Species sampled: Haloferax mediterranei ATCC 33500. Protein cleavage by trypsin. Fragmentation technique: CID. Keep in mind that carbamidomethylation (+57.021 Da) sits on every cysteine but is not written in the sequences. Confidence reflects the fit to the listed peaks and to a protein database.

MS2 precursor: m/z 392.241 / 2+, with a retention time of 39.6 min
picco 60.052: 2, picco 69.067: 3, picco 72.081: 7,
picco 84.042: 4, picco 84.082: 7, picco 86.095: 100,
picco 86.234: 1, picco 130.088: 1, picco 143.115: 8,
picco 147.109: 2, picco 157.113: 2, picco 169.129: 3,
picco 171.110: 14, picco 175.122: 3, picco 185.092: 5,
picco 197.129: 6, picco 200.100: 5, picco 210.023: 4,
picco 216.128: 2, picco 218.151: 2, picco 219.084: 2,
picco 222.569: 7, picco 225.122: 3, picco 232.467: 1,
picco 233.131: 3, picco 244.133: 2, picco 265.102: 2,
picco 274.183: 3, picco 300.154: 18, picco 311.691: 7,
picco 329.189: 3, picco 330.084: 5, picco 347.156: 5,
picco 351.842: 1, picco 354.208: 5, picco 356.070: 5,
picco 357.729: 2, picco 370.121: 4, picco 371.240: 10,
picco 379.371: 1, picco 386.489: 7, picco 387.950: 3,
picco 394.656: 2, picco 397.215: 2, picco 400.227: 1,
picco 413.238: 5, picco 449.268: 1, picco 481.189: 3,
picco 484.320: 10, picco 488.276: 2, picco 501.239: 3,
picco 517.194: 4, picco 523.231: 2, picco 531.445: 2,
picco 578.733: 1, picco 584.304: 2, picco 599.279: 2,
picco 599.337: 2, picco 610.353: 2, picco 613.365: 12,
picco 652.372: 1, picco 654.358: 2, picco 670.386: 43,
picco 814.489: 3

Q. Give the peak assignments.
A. 175.122 (y1), 274.183 (y2), 371.240 (y3), 484.320 (y4), 613.365 (y5), 670.386 (y6), 171.110 (b2), 300.154 (b3), 413.238 (b4), 354.208 (y3-NH3), 652.372 (y6-H2O), 197.129 (int PV), 72.081 (Imm-V), 86.095 (Imm-L/I)

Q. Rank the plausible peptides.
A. IGELPVR - 99%

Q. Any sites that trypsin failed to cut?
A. The peptide contains none.

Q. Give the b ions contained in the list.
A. b2, b3 and b4.

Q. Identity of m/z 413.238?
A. m/z 413.238 is b4: the first 4 residues (IGEL), charge 1+.